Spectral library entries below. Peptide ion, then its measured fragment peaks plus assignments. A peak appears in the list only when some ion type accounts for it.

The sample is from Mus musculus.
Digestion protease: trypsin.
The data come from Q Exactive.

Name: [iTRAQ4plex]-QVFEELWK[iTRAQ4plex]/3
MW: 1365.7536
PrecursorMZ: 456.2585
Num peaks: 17
102.055 25 immonium E
120.081 60 immonium F
145.108 24 tag ion
159.092 47 immonium W
230.638 26 y2-NH3^2
245.173 6 a1
273.168 37 b1
291.215 100 y1
372.236 41 b2
460.268 8 y2-NH3
477.295 77 y2
491.311 11 a3
519.306 26 b3
590.377 10 y3
620.354 7 a4
648.349 35 b4
777.391 27 b5
Confidence: near certain

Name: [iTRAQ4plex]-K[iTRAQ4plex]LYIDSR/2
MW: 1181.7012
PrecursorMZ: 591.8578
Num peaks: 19
112.087 2 immonium R-NH3
136.075 2 immonium Y
145.108 23 tag ion
158.092 6 y1-NH3
175.119 16 y1
244.141 3 y2-H2O
245.124 7 y2-NH3
262.151 100 y2
417.306 6 b1
461.285 5 b5^2
502.396 3 a2
530.390 6 b2
653.324 5 y5
665.461 6 a3
693.455 9 b3
766.411 8 y6
778.546 3 a4
806.539 5 b4
921.566 25 b5
Confidence: near certain

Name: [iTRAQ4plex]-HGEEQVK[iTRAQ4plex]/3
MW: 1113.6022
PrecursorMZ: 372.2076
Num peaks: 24
101.071 7 immonium Q
102.055 16 immonium E
110.071 6 immonium H
141.588 17 b1^2
145.108 14 tag ion
159.076 2 int GE-CO
170.099 4 b2^2
187.071 3 int GE
225.614 6 b3-H2O^2
234.620 9 b3^2
254.173 3 a1
274.188 2 y1-NH3
282.168 10 b1
290.136 3 b4-H2O^2
291.215 100 y1
299.141 3 b4^2
339.190 5 b2
390.283 29 y2
440.238 7 a3
468.232 16 b3
501.315 26 y3-NH3
569.280 3 a4
597.275 7 b4
725.333 2 b5
Confidence: near certain